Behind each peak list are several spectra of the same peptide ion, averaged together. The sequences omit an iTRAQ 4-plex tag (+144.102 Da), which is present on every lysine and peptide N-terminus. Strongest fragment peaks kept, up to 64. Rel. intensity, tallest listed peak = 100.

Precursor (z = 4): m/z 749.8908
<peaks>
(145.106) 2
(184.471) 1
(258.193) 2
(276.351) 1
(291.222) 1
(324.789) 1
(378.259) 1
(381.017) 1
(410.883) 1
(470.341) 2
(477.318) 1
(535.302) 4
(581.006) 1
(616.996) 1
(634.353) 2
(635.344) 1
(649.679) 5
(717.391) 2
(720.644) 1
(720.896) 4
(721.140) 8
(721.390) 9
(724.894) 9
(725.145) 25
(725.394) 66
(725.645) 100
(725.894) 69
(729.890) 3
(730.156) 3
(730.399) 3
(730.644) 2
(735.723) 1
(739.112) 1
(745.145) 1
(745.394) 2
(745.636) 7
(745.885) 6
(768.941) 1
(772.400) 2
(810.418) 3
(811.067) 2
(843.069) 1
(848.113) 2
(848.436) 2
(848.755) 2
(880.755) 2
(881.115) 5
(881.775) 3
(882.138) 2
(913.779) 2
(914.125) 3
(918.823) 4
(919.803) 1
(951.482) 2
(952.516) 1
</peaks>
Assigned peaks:
- 145.106: cleaved tag
- 258.193: b1
- 291.222: y1
- 378.259: y2
- 470.341: b3
- 635.344: y5
- 725.394: prec-H3PO4 4+
- 725.645: prec-H3PO4 4+ 13C
- 725.894: prec-H3PO4 4+ 13C2
- 745.394: prec-H2O 4+
- 745.636: prec-NH3 4+
- 745.885: prec-NH3 4+ 13C
- 843.069: y21 3+
- 880.755: y22 3+
- 913.779: y23 3+
- 914.125: y23 3+ 13C
- 952.516: b9-H2O
Best match: LVINGGNGTVEDRKPS(+79.97)ELNGEASK
Match probability: 65%
Alternative assignments: LVINGGNGT(+79.97)VEDRKPSELNGEASK (confidence 20%)
The fragments leave the site open.
Species: Mus musculus

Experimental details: Taxon: Mus musculus. The data were collected using HCD fragmentation.